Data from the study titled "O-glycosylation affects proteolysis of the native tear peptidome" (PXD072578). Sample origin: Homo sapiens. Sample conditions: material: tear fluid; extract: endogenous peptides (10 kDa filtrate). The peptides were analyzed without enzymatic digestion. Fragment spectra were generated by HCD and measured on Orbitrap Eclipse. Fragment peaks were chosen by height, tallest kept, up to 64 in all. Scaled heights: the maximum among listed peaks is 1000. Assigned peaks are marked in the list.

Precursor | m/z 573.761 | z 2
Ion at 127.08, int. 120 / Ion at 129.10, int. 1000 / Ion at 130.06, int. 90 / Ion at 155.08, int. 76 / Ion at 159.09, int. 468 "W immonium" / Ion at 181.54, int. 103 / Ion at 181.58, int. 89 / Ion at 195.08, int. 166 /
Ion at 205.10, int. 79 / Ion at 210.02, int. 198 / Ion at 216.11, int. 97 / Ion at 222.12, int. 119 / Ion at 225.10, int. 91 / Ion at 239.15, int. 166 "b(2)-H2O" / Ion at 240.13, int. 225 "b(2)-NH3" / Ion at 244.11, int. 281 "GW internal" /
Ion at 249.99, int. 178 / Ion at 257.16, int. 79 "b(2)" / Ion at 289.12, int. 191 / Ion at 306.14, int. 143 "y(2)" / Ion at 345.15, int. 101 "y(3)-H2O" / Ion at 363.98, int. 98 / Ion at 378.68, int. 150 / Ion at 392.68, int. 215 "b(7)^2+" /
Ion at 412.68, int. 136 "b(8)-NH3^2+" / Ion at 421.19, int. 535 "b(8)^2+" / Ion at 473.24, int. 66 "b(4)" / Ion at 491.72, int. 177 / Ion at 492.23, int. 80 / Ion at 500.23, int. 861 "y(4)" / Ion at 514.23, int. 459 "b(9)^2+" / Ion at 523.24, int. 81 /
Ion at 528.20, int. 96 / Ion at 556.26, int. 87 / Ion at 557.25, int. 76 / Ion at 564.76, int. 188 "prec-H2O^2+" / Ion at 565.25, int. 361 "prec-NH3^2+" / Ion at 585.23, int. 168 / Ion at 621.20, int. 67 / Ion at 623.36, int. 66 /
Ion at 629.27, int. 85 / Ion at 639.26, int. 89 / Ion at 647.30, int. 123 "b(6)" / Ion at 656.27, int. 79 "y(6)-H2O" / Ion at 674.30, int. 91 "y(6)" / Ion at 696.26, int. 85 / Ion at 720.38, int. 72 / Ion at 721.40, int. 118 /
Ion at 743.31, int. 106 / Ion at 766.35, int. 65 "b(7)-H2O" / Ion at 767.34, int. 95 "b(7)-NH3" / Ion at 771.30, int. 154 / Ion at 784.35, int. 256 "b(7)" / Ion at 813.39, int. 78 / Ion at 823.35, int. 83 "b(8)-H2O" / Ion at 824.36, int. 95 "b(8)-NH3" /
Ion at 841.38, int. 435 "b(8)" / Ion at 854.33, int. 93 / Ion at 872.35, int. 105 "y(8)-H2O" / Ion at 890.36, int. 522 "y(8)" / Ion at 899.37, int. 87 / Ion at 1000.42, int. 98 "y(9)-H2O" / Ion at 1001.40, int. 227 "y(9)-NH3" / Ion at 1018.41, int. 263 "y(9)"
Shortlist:
1. KQSESSHGWT - 99%
Mods: none | Formula: C48H71N15O18 | Theoretical neutral mass: 1145.5102 Da | Share of listed intensity explained: 59% | Protein match: Filaggrin (FLG, P20930) | Protein's organism: Homo sapiens | Stretches of unproven order: S3-E4